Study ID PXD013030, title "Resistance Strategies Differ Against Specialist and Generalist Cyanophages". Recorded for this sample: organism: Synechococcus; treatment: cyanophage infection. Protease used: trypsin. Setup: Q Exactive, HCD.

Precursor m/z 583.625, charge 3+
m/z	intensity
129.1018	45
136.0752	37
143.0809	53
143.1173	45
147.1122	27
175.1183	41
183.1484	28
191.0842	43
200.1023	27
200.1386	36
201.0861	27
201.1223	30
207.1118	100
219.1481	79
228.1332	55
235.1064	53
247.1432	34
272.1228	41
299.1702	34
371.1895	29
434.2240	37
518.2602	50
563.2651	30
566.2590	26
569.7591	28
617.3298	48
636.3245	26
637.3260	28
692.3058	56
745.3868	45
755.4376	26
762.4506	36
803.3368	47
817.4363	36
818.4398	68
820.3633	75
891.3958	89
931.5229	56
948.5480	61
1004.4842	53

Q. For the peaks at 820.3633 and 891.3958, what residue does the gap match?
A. The distance between the peaks is 71.0325, which fits the residue mass of alanine (A), 71.0371.

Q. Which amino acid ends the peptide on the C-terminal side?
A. The residue is lysine (K).

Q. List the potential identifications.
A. FVAEAVQLAQEETGEK
ID confidence: high
Alternatives: none

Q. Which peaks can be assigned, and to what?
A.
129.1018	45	y1-H2O
136.0752	37	n/a
143.0809	53	n/a
143.1173	45	n/a
147.1122	27	y1
175.1183	41	n/a
183.1484	28	n/a
191.0842	43	n/a
200.1023	27	n/a
200.1386	36	n/a
201.0861	27	n/a
201.1223	30	n/a
207.1118	100	n/a
219.1481	79	a2
228.1332	55	n/a
235.1064	53	n/a
247.1432	34	b2
272.1228	41	internal AEA
299.1702	34	internal AVQ
371.1895	29	internal VAEA
434.2240	37	y4
518.2602	50	b5
563.2651	30	y5
566.2590	26	n/a
569.7591	28	n/a
617.3298	48	b6
636.3245	26	n/a
637.3260	28	n/a
692.3058	56	y6
745.3868	45	b7
755.4376	26	n/a
762.4506	36	n/a
803.3368	47	y7-NH3
817.4363	36	n/a
818.4398	68	n/a
820.3633	75	y7
891.3958	89	y8
931.5229	56	n/a
948.5480	61	n/a
1004.4842	53	y9

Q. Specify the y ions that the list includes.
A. y1, y4, y5, y6, y7, y8 and y9.